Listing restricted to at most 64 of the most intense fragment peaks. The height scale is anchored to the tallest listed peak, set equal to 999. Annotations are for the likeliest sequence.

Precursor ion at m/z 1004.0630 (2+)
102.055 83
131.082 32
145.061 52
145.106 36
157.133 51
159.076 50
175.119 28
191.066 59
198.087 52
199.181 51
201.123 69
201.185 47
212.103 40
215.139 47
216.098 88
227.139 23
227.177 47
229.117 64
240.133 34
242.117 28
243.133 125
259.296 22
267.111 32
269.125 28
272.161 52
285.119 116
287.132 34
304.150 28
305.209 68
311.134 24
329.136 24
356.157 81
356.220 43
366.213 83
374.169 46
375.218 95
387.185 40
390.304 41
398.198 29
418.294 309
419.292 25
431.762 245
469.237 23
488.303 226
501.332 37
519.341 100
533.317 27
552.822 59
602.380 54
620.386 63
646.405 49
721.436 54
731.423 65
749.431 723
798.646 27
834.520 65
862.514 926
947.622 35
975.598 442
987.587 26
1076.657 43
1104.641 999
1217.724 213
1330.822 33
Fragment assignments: 1104.641 is b7, 862.514 is b5, 749.431 is b4, 975.598 is b6, 418.294 is b1, 1217.724 is b8, 243.133 is internal-EL, 519.341 is b2, 216.098 is internal-SGA, 102.055 is Imm-E, 201.123 is internal-IS, 305.209 is whole tag, 731.423 is b4-H2O, 834.520 is a5, 229.117 is internal-LD, 620.386 is b3, 191.066 is y2, 602.380 is b3-H2O, 721.436 is a4, 272.161 is internal-SAL, 198.087 is internal-SGA-H2O, 145.061 is internal-SG, 159.076 is internal-AS, 215.139 is internal-EL-CO, 390.304 is a1, 387.185 is internal-SALD, 501.332 is b2-H2O, 287.132 is internal-GASA, 131.082 is internal-AS-CO, 304.150 is y3
Interpretation: (+304.21)-ITTELIEIISGASALDG (near certain)
PTMs: an iTRAQ 8-plex tag on the N-terminus
Chemical formula: C81[13C]7H151N20[15N]O31
Calculated monoisotopic mass: 2006.1090 Da
Intensity explained: 73%
Protein match: ATP synthase subunit gamma, mitochondrial (PHATRDRAFT_18398, B7FTE2)
Location: 289-305
Observed mass: 2006.111 Da

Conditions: Sample origin: Phaeodactylum tricornutum. Sample details: material: cells. Enzyme: trypsin. The peptides were measured on LTQ Orbitrap Velos.